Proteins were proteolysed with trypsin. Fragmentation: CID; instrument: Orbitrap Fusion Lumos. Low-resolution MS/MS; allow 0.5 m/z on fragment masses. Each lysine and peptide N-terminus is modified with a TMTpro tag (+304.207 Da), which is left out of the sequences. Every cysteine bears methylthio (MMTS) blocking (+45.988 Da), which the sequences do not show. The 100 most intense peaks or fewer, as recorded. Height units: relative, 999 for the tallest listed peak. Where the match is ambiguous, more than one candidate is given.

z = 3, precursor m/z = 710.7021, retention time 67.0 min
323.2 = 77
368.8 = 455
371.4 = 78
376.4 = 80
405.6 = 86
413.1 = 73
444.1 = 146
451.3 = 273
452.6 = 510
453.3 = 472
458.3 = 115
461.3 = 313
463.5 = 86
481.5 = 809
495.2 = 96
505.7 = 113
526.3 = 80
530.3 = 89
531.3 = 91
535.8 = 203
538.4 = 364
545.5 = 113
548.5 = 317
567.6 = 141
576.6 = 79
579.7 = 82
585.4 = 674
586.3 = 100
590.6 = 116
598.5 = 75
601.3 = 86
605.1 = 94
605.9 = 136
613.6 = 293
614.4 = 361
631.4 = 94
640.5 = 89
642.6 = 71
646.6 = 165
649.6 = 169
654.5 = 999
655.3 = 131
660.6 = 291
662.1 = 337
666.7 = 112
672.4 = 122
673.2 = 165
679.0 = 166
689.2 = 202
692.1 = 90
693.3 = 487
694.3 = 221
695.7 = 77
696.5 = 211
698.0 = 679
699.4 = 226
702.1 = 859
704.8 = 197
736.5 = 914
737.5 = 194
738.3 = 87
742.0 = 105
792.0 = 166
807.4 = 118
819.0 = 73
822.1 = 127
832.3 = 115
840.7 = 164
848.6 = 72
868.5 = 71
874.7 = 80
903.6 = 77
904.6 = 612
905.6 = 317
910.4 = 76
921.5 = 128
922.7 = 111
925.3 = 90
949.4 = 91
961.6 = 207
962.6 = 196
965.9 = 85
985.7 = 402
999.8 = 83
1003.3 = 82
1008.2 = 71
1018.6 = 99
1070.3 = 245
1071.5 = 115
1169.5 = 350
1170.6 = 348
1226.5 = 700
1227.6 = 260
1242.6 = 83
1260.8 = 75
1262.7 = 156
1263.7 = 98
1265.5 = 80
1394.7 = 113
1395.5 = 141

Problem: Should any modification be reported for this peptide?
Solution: The answer is no.

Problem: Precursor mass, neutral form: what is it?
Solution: 2129.084 Da, calculated as (m/z − 1.00728) × 3.

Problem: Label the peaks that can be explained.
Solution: y4++ (368.8) | y1 (451.3) | y7++ (481.5) | y8++ (531.3) | b7++ (535.8) | y2 (538.4) | b8++ (585.4) | b10++ (662.1) | b11++ (698.0) | parent-H2O+++ (704.8) | y4 (736.5) | y4 13C (737.5) | y5 (807.4) | y6 (904.6) | y6 13C (905.6) | b6 (921.5) | y7 (961.6) | b8 (1169.5) | b9 (1226.5) | b9 13C (1227.6) | b11 (1394.7)

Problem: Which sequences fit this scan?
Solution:
1. MADEAVCVGPAPTSK (firm)

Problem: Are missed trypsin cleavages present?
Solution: The peptide contains none.

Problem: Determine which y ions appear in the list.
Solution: y1, y2, y4, y5, y6, y7 and y8.

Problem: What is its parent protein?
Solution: Propionyl-CoA carboxylase alpha chain, mitochondrial (PCCA, P05165), residues 105 to 119.

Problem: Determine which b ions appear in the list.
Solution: b6, b7, b8, b9, b10 and b11.